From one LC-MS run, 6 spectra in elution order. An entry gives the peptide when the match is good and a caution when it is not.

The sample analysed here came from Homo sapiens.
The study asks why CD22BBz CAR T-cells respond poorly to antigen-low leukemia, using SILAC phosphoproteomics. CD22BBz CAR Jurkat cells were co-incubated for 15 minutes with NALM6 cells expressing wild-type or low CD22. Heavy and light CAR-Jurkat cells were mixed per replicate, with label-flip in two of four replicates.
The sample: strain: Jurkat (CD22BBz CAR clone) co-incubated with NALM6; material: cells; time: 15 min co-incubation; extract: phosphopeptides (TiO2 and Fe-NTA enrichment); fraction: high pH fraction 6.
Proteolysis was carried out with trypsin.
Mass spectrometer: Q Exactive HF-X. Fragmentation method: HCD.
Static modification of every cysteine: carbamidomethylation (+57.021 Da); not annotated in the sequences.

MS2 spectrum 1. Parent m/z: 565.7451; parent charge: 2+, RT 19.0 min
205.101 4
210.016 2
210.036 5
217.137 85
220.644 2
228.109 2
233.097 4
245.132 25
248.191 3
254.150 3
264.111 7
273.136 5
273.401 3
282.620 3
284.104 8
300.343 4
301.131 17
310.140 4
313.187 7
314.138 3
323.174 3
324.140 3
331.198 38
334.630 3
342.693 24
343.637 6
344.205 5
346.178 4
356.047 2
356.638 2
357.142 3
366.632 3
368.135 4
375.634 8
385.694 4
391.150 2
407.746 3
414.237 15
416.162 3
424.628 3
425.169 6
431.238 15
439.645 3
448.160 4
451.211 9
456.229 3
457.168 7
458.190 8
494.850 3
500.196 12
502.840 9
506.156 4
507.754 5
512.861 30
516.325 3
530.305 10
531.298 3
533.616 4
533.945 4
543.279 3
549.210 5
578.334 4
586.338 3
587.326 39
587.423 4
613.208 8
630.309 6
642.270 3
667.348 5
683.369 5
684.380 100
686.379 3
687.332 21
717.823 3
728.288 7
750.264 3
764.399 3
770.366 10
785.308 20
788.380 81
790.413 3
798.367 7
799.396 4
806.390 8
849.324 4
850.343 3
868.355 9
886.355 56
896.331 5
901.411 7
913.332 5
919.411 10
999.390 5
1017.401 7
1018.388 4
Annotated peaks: 331.198 -> y3, 728.288 -> y6, 785.308 -> y7, 886.355 -> y8, 1017.401 -> y9, 245.132 -> b2, 346.178 -> b3, 313.187 -> y3-H2O, 414.237 -> y4-H3PO4, 543.279 -> y5-H3PO4, 630.309 -> y6-H3PO4, 687.332 -> y7-H3PO4, 788.380 -> y8-H3PO4, 919.411 -> y9-H3PO4, 999.390 -> y9-H2O, 500.196 -> y9-H2O(2+), 217.137 -> a2, 205.101 -> MT-CO internal, 233.097 -> MT internal
Best hit: LMTGSET(+79.97)PSK
Est. probability: 0.80
Also possible: LMTGS(+79.97)ETPSK 0.20
These differ only in where the modification sits.
Protein match: Zinc finger protein 318 (ZNF318, Q5VUA4) | Precursor neutral mass: 1129.476 Da

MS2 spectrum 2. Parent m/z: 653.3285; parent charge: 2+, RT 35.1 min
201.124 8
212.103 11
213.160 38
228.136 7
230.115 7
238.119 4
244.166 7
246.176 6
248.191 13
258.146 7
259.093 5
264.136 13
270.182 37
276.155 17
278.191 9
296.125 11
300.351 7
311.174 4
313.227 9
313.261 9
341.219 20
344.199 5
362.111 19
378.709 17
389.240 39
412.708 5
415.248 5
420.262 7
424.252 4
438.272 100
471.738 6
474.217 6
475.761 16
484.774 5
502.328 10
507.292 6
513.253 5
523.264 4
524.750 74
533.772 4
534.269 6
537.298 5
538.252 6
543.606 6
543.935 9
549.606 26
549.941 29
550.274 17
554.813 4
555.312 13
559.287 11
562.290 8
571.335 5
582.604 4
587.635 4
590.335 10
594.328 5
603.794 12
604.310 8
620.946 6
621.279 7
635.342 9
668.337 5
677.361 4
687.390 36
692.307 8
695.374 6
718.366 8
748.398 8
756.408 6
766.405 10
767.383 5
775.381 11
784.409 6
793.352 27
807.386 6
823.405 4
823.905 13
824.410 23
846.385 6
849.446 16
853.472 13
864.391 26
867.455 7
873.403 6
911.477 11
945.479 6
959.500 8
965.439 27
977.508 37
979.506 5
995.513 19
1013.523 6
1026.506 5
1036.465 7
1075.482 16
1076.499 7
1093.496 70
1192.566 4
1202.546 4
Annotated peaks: 244.166 -> y2, 438.272 -> y4, 692.307 -> y6, 793.352 -> y7, 864.391 -> y8, 1036.465 -> y10, 1093.496 -> y11, 1192.566 -> y12, 213.160 -> b2, 270.182 -> b3, 341.219 -> b4, 965.439 -> b10, 420.262 -> y4-H2O, 507.292 -> y5-H3PO4, 594.328 -> y6-H3PO4, 695.374 -> y7-H3PO4, 766.405 -> y8-H3PO4, 846.385 -> y8-H2O, 474.217 -> y9-H2O(2+), 995.513 -> y11-H3PO4, 1075.482 -> y11-H2O, 538.252 -> y11-H2O(2+), 424.252 -> b5-H2O, 867.455 -> b10-H3PO4, 313.227 -> a4, 212.103 -> GAT-H2O internal, 228.136 -> VGA internal, 230.115 -> GAT internal, 362.111 -> S(+79.97)PP internal
Best hit: LVGATATSS(+79.97)PPPK
Est. probability: 0.85
Also possible: LVGATATS(+79.97)SPPPK 0.10
These differ only in where the modification sits.
Modified residues: phosphorylation on S9 | Mass error: +3.6 ppm | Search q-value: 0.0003 | Protein match: UAP56-interacting factor (FYTTD1, Q96QD9) | Precursor neutral mass: 1304.642 Da

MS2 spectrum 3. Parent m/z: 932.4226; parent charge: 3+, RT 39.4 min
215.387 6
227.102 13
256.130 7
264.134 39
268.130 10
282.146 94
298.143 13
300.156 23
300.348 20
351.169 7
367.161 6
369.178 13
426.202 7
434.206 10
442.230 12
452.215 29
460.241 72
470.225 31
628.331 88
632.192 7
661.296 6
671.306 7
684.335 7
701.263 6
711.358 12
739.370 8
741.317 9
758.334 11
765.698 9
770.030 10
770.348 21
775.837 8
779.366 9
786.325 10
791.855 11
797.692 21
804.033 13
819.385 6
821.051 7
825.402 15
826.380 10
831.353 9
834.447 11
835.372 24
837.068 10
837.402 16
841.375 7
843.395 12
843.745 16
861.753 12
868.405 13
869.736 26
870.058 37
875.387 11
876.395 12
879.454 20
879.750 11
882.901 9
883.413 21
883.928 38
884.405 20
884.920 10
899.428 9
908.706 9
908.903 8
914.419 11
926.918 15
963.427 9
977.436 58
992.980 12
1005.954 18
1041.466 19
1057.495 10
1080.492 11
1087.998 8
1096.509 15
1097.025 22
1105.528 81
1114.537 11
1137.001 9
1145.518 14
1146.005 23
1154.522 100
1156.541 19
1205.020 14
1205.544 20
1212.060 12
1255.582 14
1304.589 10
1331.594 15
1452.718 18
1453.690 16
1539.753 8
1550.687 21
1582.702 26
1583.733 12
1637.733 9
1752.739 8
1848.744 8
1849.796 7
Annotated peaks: 460.241 -> y4, 628.331 -> y6, 977.436 -> y9, 1105.528 -> y10, 1550.687 -> y14, 775.837 -> y14(2+), 1637.733 -> y15, 876.395 -> y16(2+), 926.918 -> y17(2+), 1005.954 -> y19(2+), 1041.466 -> y20(2+), 1154.522 -> y22(2+), 1205.020 -> y23(2+), 1255.582 -> y24(2+), 442.230 -> y4-H2O, 711.358 -> y7-H3PO4, 879.454 -> y9-H3PO4, 1452.718 -> y14-H3PO4, 1539.753 -> y15-H3PO4, 1145.518 -> y22-H2O(2+), 1146.005 -> y22-NH3(2+), 268.130 -> b3-H2O, 369.178 -> b4-H2O, 470.225 -> b5-H2O, 256.130 -> APS internal, 282.146 -> PTT-H2O internal, 298.143 -> PEA internal, 300.156 -> PTT internal
Best hit: TSPTTPEASATNSPCTSKPAT(+79.97)PAPSEK
Est. probability: 0.98
Modified residues: phosphorylation on T21 | Mass error: +3.3 ppm | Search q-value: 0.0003 | Protein match: Chromodomain-helicase-DNA-binding protein 3 (CHD3, Q12873) | Precursor neutral mass: 2794.246 Da

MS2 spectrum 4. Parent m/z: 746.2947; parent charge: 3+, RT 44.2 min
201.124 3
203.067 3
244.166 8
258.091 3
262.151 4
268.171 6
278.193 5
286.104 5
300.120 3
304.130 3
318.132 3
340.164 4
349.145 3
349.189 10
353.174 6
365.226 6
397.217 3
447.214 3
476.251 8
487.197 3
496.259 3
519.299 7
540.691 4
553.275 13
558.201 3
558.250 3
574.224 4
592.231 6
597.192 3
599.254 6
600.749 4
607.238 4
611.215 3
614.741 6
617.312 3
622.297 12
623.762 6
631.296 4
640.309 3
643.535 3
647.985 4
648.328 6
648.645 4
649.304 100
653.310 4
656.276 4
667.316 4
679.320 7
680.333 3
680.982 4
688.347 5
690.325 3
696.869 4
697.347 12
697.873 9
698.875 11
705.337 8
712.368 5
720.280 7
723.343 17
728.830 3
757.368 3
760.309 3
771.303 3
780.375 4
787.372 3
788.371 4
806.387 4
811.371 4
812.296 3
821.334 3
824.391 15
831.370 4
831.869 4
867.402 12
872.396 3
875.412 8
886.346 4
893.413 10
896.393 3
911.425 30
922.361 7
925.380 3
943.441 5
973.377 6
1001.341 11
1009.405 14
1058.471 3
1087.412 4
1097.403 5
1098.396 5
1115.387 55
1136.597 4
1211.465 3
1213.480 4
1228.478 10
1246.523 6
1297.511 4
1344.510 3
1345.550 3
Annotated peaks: 262.151 -> y2, 349.189 -> y3, 496.259 -> y4, 553.275 -> y5, 720.280 -> y6, 821.334 -> y7, 922.361 -> y8, 1009.405 -> y9, 203.067 -> b2, 656.276 -> b6, 771.303 -> b7, 1001.341 -> b9, 1115.387 -> b10, 558.201 -> b10(2+), 1228.478 -> b11, 614.741 -> b11(2+), 622.297 -> y6-H3PO4, 723.343 -> y7-H3PO4, 824.391 -> y8-H3PO4, 911.425 -> y9-H3PO4, 286.104 -> b3-H2O, 1097.403 -> b10-H2O, 1211.465 -> b11-NH3, 1297.511 -> b12-H2O
Best hit: DSTSQHDDDNISTTS(+79.97)GFSSR
Est. probability: 0.95
Modified residues: phosphorylation on S15 | Mass error: +3.1 ppm | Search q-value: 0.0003 | Protein match: Nuclear pore complex protein Nup153 (NUP153, P49790) | Precursor neutral mass: 2235.862 Da

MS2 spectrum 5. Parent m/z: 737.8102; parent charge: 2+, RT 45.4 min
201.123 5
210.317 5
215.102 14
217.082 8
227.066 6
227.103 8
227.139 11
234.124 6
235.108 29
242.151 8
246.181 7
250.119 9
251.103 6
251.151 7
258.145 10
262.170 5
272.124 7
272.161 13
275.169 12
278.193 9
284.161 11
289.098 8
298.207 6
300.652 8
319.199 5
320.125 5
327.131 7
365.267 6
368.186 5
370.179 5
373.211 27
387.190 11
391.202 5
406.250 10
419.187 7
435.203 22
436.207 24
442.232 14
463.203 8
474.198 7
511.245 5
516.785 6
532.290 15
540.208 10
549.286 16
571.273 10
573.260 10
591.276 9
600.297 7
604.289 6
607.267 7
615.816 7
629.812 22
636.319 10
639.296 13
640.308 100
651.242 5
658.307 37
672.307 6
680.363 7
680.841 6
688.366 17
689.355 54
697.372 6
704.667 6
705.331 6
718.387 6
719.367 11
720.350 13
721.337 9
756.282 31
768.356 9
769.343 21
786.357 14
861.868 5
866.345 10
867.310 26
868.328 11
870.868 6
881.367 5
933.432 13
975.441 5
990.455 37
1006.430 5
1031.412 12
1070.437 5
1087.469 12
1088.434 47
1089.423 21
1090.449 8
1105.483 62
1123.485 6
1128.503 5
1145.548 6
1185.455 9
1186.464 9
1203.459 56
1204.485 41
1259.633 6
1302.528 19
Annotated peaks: 373.211 -> y3, 540.208 -> y4, 756.282 -> y6, 1031.412 -> y8, 1088.434 -> y9, 1203.459 -> y10, 1302.528 -> y11, 272.161 -> b3, 387.190 -> b4, 591.276 -> b6, 258.145 -> y2-H2O, 442.232 -> y4-H3PO4, 571.273 -> y5-H3PO4, 651.242 -> y5-H2O, 658.307 -> y6-H3PO4, 786.357 -> y7-H3PO4, 867.310 -> y7-NH3, 933.432 -> y8-H3PO4, 990.455 -> y9-H3PO4, 1105.483 -> y10-H3PO4, 1185.455 -> y10-H2O, 272.124 -> VDG internal, 320.125 -> DGF internal, 1186.464 -> y10-H2O 13C
Best hit: TAVDGFQSES(+79.97)PEK
Est. probability: 0.99
Modified residues: phosphorylation on S10 | Mass error: +2.3 ppm | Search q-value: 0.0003 | Protein match: Chromodomain Y-like protein (CDYL, Q9Y232) | Precursor neutral mass: 1473.606 Da

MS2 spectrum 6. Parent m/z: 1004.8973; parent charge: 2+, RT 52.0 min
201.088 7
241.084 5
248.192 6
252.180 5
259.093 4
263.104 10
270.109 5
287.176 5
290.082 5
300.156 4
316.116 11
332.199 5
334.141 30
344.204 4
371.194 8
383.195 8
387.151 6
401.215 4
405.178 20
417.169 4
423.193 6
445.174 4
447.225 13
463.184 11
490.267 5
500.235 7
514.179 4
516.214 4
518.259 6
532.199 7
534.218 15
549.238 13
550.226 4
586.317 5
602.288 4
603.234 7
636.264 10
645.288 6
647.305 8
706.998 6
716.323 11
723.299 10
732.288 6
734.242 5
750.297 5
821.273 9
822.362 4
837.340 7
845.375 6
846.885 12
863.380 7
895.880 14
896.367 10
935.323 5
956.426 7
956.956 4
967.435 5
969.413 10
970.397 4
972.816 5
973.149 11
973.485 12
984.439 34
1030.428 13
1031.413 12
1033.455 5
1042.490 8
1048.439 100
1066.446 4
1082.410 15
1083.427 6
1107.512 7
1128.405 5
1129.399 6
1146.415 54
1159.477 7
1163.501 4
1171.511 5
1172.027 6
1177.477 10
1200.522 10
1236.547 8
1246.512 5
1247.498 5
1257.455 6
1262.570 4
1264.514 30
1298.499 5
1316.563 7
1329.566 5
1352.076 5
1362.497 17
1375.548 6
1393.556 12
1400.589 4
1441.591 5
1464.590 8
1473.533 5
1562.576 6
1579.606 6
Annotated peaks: 423.193 -> y3, 734.242 -> y6, 821.273 -> y7, 935.323 -> y8, 1146.415 -> y10, 1362.497 -> y12, 1562.576 -> y14, 332.199 -> b3, 447.225 -> b4, 518.259 -> b5, 647.305 -> b6, 863.380 -> b8, 405.178 -> y3-H2O, 549.238 -> y5-H3PO4, 636.264 -> y6-H3PO4, 723.299 -> y7-H3PO4, 837.340 -> y8-H3PO4, 1048.439 -> y10-H3PO4, 1128.405 -> y10-H2O, 1129.399 -> y10-NH3, 1177.477 -> y11-H3PO4, 1257.455 -> y11-H2O, 1264.514 -> y12-H3PO4, 1298.499 -> y12-CH4SO, 1393.556 -> y13-H3PO4, 1473.533 -> y13-H2O, 1464.590 -> y14-H3PO4, 1579.606 -> y15-H3PO4, 716.323 -> b7-H2O, 845.375 -> b8-H2O, 1171.511 -> b11-NH3, 490.267 -> a5, 201.088 -> AE internal, 263.104 -> FD internal, 316.116 -> DAE internal, 334.141 -> AFD internal, 463.184 -> FDAE internal
Best hit: IAFDAESEPNNSSGS(+79.97)M(+15.99)EK
Est. probability: 0.90
Also possible: IAFDAESEPNNSS(+79.97)GSM(+15.99)EK 0.05
These differ only in where the modification sits.
Modified residues: phosphorylation on S15 and oxidation on M16 | Mass error: +1.6 ppm | Protein match: Engulfment and cell motility protein 1 (ELMO1, Q92556) | Precursor neutral mass: 2007.780 Da